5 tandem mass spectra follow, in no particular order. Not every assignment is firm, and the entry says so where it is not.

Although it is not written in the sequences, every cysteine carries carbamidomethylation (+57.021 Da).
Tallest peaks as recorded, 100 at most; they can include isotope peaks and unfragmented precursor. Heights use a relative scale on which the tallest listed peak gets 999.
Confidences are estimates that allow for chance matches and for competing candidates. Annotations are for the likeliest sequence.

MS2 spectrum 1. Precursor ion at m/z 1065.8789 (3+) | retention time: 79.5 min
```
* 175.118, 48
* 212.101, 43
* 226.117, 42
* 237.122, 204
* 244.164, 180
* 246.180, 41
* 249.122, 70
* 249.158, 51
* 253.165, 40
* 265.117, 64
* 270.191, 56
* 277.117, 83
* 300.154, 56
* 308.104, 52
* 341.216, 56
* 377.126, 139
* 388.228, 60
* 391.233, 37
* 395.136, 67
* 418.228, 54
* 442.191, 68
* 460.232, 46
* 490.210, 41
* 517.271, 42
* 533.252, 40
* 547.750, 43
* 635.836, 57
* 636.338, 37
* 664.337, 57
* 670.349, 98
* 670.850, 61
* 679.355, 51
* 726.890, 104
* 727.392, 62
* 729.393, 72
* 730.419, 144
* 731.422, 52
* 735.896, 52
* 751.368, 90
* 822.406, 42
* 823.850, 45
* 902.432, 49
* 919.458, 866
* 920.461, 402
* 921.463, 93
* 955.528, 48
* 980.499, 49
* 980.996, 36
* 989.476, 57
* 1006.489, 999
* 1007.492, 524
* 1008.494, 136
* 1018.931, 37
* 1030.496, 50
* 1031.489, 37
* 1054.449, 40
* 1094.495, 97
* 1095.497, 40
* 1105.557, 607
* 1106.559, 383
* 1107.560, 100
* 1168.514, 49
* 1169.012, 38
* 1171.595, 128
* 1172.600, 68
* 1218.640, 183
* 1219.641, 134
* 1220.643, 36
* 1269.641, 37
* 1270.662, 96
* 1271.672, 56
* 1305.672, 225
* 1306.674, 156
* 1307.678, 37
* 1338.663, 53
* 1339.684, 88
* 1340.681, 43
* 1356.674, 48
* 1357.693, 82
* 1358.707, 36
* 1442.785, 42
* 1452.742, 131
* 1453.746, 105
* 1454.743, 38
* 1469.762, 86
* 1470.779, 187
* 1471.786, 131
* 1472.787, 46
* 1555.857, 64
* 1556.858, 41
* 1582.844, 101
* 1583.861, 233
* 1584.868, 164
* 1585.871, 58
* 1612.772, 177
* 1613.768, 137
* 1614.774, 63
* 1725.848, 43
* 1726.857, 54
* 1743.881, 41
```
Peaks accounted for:
y9+	1006.489
y8+	919.458
y10+	1105.557
y9+ iso1	1007.492
y8+ iso1	920.461
y10+ iso1	1106.559
b14+	1583.861
y12+	1305.672
b13+	1470.779
y11+	1218.640
y14+	1612.772
b14+ iso1	1584.868
y12+ iso1	1306.674
b6+	730.419
CFS-H2O internal	377.126
y14+ iso1	1613.768
y9+ iso2	1008.494
y11+ iso1	1219.641
b13+ iso1	1471.786
y13+	1452.742
b10+	1171.595
y13+ iso1	1453.746
b13-H2O++	726.890
y10+ iso2	1107.560
b12-H2O++	670.349
b11+	1270.662
y8+ iso2	921.463
y6+	751.368
b12-H2O+	1339.684
FE internal	277.117
b12+	1357.693
FE-CO internal	249.122
b10+ iso1	1172.600
PQTD internal	442.191
CFS internal	395.136
y14+ iso2	1614.774
b13-H2O++ iso1	727.392
b12-H2O++ iso1	670.850
y3+	388.228
b14+ iso2	1585.871
b11++	635.836
y5+	664.337
b2+	270.191
b11+ iso1	1271.672
b15-NH3+	1726.857
b6+ iso1	731.422
CF internal	308.104
b13++	735.896
b12++	679.355
b17-H2O++	980.499
y8-NH3+	902.432
y1+	175.118
b8+	955.528
b13+ iso2	1472.787
y8++	460.232
y15+	1725.848
b12-H2O+ iso1	1340.681
y4+	517.271
PQ internal	226.117
a13+	1442.785
y7+	822.406
b15+	1743.881
b2-NH3+	253.165
y13+ iso2	1454.743
y12+ iso2	1307.678
b11++ iso1	636.338
b12+ iso1	1358.707
b17-H2O++ iso1	980.996
y11+ iso2	1220.643
First choice: LRPLSYPQTDVSLICFSLVSPASFENVR, probability 0.75

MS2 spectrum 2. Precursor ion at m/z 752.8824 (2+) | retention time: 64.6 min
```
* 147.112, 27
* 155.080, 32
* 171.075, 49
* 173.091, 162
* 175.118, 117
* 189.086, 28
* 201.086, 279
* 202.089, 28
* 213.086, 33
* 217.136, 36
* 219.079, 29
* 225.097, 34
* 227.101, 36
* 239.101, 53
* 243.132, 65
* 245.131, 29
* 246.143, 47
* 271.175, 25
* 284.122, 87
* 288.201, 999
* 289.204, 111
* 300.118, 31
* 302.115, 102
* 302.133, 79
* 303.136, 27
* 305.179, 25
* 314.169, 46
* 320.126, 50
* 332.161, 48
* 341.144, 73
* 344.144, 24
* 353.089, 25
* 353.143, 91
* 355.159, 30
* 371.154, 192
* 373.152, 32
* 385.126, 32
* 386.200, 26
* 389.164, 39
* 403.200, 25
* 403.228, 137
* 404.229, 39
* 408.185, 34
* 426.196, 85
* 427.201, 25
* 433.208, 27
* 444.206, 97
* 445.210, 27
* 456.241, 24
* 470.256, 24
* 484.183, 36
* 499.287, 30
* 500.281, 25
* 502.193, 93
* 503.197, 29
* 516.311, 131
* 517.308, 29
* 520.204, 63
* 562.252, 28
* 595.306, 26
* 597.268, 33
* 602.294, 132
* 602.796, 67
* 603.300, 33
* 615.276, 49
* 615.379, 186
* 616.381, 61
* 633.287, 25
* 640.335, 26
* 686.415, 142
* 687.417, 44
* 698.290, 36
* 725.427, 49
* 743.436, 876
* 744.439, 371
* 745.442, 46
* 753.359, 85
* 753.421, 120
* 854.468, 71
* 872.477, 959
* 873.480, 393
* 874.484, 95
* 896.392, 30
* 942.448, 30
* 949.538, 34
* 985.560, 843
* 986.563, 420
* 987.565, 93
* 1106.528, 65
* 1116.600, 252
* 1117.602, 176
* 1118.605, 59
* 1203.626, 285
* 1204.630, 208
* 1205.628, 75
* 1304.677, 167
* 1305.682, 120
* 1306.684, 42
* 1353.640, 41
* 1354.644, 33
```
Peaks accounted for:
y2+	288.201
y8+	872.477
y7+	743.436
y9+	985.560
y9+ iso1	986.563
y8+ iso1	873.480
y7+ iso1	744.439
y11+	1203.626
b2+	201.086
y10+	1116.600
y11+ iso1	1204.630
b4-H2O+	371.154
y5+	615.379
y10+ iso1	1117.602
y12+	1304.677
a2+	173.091
y6+	686.415
y3+	403.228
y4+	516.311
y12+ iso1	1305.682
y1+	175.118
y2+ iso1	289.204
TSM-H2O internal	302.115
y8+ iso2	874.484
b5-H2O+	502.193
y9+ iso2	987.565
b3-H2O+	284.122
b3+	302.133
y11+ iso2	1205.628
y8-H2O+	854.468
LE internal	243.132
b5+	520.204
y5+ iso1	616.381
y10+ iso2	1118.605
TSM internal	320.126
TS-H2O internal	171.075
y7-H2O+	725.427
b6-H2O+	615.276
SML internal	332.161
y7+ iso2	745.442
y6+ iso1	687.417
y12+ iso2	1306.684
y3+ iso1	404.229
b4+	389.164
ML-CO internal	217.136
y4-NH3+	499.287
b5-H2O+ iso1	503.197
SM internal	219.079
ML internal	245.131
TS internal	189.086
b2+ iso1	202.089
TSML internal	433.208
b3+ iso1	303.136
y3-NH3+	386.200
b6+	633.287
y2-NH3+	271.175
First choice: AETSMLEGAVLDIR, probability 0.75

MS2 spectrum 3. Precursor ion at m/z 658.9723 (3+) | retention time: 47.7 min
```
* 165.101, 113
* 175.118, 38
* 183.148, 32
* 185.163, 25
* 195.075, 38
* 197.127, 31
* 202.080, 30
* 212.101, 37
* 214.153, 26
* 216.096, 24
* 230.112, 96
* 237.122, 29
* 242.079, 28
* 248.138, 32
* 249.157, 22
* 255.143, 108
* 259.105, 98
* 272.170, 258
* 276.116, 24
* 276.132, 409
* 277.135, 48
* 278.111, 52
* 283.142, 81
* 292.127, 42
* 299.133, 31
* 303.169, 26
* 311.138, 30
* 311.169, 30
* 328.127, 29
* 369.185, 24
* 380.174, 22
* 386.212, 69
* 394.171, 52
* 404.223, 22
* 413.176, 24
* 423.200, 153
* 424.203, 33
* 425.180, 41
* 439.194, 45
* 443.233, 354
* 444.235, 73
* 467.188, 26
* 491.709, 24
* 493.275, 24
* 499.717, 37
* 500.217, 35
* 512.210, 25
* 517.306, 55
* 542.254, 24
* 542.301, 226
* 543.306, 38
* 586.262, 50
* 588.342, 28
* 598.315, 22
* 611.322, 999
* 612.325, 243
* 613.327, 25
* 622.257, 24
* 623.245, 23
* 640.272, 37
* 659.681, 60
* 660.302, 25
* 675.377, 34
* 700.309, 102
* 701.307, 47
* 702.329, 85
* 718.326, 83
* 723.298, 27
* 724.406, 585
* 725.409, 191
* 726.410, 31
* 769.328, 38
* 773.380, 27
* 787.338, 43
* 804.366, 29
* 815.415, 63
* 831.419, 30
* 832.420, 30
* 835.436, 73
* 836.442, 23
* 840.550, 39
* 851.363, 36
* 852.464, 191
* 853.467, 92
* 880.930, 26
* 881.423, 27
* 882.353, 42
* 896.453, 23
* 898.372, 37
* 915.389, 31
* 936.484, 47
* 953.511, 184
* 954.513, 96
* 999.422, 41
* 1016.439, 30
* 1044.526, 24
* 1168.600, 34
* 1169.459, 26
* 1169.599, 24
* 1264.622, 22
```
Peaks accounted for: none made
First choice: unknown

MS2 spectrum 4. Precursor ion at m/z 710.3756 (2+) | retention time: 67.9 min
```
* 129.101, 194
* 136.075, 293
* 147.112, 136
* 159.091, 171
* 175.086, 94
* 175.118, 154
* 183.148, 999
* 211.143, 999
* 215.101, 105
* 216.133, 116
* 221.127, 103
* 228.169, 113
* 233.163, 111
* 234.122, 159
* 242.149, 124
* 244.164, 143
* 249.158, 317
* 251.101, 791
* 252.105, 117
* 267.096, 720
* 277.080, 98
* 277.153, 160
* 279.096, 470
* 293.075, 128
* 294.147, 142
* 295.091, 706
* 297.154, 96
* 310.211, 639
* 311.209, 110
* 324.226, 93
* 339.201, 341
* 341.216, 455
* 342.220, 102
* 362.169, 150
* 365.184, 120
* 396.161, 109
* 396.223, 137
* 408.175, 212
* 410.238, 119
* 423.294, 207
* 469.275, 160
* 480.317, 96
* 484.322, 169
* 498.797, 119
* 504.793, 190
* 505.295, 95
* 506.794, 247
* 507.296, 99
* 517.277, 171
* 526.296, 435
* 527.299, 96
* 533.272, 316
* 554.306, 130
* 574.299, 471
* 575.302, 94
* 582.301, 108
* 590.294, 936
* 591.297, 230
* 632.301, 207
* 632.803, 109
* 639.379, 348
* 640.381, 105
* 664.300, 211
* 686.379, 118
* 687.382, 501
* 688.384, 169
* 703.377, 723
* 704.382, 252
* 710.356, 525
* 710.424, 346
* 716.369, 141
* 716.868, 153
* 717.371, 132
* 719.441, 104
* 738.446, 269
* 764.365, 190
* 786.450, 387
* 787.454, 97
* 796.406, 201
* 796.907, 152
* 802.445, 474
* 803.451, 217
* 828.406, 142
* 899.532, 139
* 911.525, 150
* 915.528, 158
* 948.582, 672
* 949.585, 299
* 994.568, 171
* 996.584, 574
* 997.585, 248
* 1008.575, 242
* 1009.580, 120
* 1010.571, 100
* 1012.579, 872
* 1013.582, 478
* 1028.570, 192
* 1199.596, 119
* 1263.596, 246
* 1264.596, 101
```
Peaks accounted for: none made
First choice: unassigned

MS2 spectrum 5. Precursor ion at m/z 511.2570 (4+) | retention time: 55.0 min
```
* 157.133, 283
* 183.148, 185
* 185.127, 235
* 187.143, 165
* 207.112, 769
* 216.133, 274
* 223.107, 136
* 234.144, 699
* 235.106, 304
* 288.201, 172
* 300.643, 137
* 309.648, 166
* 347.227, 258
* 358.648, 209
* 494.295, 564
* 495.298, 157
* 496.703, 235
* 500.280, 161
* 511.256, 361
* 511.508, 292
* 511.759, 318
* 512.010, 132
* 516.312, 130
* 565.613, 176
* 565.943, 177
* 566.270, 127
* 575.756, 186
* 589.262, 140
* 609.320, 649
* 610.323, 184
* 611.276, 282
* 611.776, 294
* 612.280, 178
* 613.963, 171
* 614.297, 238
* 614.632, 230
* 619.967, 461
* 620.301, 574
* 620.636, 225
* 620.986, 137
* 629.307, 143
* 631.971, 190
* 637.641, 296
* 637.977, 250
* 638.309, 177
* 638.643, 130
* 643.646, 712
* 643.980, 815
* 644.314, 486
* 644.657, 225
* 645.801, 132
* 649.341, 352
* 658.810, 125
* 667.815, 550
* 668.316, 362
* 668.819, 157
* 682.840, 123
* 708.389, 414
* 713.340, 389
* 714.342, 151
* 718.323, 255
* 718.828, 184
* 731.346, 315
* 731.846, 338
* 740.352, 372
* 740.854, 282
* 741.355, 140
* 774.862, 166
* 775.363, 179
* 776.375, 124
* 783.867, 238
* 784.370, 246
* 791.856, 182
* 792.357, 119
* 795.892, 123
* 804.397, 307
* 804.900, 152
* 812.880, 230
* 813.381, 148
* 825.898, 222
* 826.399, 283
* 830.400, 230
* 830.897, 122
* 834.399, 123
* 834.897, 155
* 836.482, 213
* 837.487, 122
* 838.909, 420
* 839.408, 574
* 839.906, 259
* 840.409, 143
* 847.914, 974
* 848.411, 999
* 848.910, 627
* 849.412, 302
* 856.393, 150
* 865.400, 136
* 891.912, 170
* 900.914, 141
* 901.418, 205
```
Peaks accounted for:
y14++ iso1	848.411
y14++	847.914
y16+++ iso1	643.980
AY-CO internal	207.112
y16+++	643.646
y2+	234.144
y5+	609.320
y14++ iso2	848.910
y14-H2O++ iso1	839.408
y15+++ iso1	620.301
y4+	494.295
b11++	667.815
y16+++ iso2	644.314
y15+++	619.967
y14-H2O++	838.909
y6+	708.389
y12++	740.352
b11++ iso1	668.316
precursor++++	511.256
y12-NH3++	731.846
precursor++++ iso2	511.759
y12-H2O++	731.346
y13++	804.397
AY internal	235.106
y14++ iso3	849.412
precursor++++ iso1	511.508
a2+	157.133
y12++ iso1	740.854
y2-H2O+	216.133
y14-H2O++ iso2	839.906
y3+	347.227
b2+	185.127
b8++	496.703
y15+++ iso2	620.636
y7+	836.482
y5+ iso1	610.323
b13++ iso1	775.363
y14+++ iso1	565.943
y14+++	565.613
b13++	774.862
b11++ iso2	668.819
y4+ iso1	495.298
y13++ iso1	804.900
y14-H2O++ iso3	840.409
y12++ iso2	741.355
precursor++++ iso3	512.010
b11-H2O++	658.810
y13-NH3++	795.892
y11++	682.840
y7+ iso1	837.487
First choice: IAYSKDFETLKVDFLSK with a calcium ion in place of two protons (+37.947 Da); the site is not settled, probability 0.90
Source protein: Glutathione S-transferase class-mu 26 kDa isozyme (P08515) | Position in protein: 109-125 | Organism: Schistosoma japonicum

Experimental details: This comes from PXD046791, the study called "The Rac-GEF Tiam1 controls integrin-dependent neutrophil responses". The origin of the sample is Mus musculus. The study asks how the Rac-GEF Tiam1 controls neutrophil adhesion, migration and effector responses. Proteins binding nucleotide-free GST-Rac1-G15A were pulled down from fMLP-stimulated wild type and Tiam1 knockout mouse neutrophils and identified by mass spectrometry. Digestion protease: trypsin. The peptide ions were fragmented by HCD; the mass spectrometer was Orbitrap Fusion Lumos.